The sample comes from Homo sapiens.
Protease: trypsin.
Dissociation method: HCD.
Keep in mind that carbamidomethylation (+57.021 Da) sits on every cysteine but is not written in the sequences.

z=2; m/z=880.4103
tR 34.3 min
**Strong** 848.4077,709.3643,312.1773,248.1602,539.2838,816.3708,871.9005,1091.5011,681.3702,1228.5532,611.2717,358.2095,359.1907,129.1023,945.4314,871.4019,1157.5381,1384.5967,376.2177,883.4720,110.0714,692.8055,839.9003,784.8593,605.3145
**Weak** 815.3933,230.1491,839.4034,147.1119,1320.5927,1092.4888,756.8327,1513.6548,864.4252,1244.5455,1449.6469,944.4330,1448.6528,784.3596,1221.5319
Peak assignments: 848.4077 (precursor-CH4SO++) | 248.1602 (y2) | 539.2838 (y4) | 816.3708 (b6) | 871.9005 (precursor-NH3++) | 1091.5011 (y8) | 1228.5532 (y9) | 611.2717 (b9++) | 358.2095 (y3-H2O) | 359.1907 (y3-NH3) | 129.1023 (y1-H2O) | 945.4314 (b7) | 871.4019 (precursor-H2O++) | 1157.5381 (b9-CH4SO) | 1384.5967 (b10) | 376.2177 (y3) | 110.0714 (imm H) | 692.8055 (b10++) | 605.3145 (b5-CH4SO) | 815.3933 (y6) | 230.1491 (y2-H2O) | 147.1119 (y1) | 1320.5927 (b10-CH4SO) | 1092.4888 (b8) | 756.8327 (b11++) | 1449.6469 (b11-CH4SO 13C) | 944.4330 (y7) | 1448.6528 (b11-CH4SO) | 1221.5319 (b9)
Top candidate: KM(ox)QQHFEFEYQTK
Confidence: 99%
Error: +1.4 ppm
Cleavages seen: 9 of 12
Source protein: Asparagine synthetase [glutamine-hydrolyzing] (ASNS, P08243)
Organism: Homo sapiens
Observed mass: 1758.806 Da
Order taken from the database: K1-Q4